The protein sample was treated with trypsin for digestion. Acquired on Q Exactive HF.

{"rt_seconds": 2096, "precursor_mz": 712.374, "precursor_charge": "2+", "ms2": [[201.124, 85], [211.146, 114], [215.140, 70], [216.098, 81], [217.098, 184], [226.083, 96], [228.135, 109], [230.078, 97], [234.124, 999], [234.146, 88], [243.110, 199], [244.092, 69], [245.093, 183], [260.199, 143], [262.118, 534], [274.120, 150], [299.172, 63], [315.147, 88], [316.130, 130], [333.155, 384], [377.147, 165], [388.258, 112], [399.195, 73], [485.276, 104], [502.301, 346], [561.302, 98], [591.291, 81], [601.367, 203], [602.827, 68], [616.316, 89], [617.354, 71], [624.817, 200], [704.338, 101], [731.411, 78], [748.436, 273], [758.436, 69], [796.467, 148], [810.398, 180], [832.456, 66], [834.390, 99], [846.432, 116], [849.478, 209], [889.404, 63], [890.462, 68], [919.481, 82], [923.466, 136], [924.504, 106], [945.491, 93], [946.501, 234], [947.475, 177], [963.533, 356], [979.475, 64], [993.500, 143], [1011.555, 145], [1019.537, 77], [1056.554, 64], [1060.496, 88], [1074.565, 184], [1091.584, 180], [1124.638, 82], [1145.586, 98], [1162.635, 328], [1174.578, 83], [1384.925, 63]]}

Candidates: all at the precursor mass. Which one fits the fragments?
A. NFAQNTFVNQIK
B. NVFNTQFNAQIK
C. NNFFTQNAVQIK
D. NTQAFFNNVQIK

Answer: A
Matching the b and y ions to the spectrum gives 11 for A, 3 for B, 2 for C and 4 for D.

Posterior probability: 0.99
Identified fragments:
* 216.10 = internal-NT
* 234.12 = a(2)
* 243.11 = internal-QN
* 245.09 = b(2)-NH3
* 260.20 = y(2)
* 262.12 = b(2)
* 315.15 = b(3)-H2O
* 316.13 = b(3)-NH3
* 333.16 = b(3)
* 388.26 = y(3)
* 485.28 = y(4)-NH3
* 502.30 = y(4)
* 601.37 = y(5)
* 731.41 = y(6)-NH3
* 748.44 = y(6)
* 832.46 = y(7)-NH3
* 849.48 = y(7)
* 946.50 = y(8)-NH3
* 963.53 = y(8)
* 1074.57 = y(9)-NH3
* 1091.58 = y(9)
* 1145.59 = y(10)-NH3
* 1162.64 = y(10)